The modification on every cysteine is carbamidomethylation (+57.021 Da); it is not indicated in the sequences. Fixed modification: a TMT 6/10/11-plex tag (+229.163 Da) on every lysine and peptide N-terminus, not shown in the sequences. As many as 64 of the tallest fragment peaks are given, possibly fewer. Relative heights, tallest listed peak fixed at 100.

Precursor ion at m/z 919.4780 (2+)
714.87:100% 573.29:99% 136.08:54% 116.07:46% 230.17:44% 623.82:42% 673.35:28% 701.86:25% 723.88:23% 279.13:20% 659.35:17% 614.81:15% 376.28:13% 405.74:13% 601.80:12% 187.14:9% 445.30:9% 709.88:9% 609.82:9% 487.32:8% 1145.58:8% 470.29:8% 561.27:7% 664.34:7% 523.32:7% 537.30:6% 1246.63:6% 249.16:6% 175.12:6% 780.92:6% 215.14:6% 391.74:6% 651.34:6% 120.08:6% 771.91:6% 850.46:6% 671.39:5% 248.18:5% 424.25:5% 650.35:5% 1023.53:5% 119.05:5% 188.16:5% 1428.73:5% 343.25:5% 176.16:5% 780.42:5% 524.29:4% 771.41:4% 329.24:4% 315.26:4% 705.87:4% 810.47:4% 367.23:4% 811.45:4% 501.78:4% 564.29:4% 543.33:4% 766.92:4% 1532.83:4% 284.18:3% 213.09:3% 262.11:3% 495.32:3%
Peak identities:
116.07 → y1
279.13 → y2
487.32 → b2
810.47 → b5
1145.58 → b8
573.29 → b8^2
1246.63 → b9
623.82 → b9^2
673.35 → b10^2
723.88 → b11^2
780.42 → b12^2
470.29 → b2-NH3
850.46 → b6-NH3
564.29 → b8-H2O^2
614.81 → b9-H2O^2
664.34 → b10-H2O^2
1428.73 → b11-H2O
714.87 → b11-H2O^2
771.41 → b12-H2O^2
187.14 → internal TL-CO
215.14 → internal TL
136.08 → imm Y
230.17 → whole tag
771.91 → b12-H2O^2 13C
780.92 → b12^2 13C
Best candidate: TRPPEGYDTVTLYP (0.99)
Modified residues: only the fixed ones | Theoretical neutral mass: 1836.9461 Da | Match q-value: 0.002 | From protein: PDZ and LIM domain protein 3 (Pdlim3, O70209) | Termini: one end was not made by the enzyme

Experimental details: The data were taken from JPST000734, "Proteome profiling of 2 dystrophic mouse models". The material is from Mus musculus. The sample: strain: C57BL/6 background; material: tibialis anterior muscle; health: mixed: healthy and Duchenne muscular dystrophy models; multiplexed genotypes: wild type, mdx, mdx52 (3 mice each); fraction: IEF fraction 37. Digestion protease: trypsin. Mass spectrometer Q Exactive, fragmentation HCD.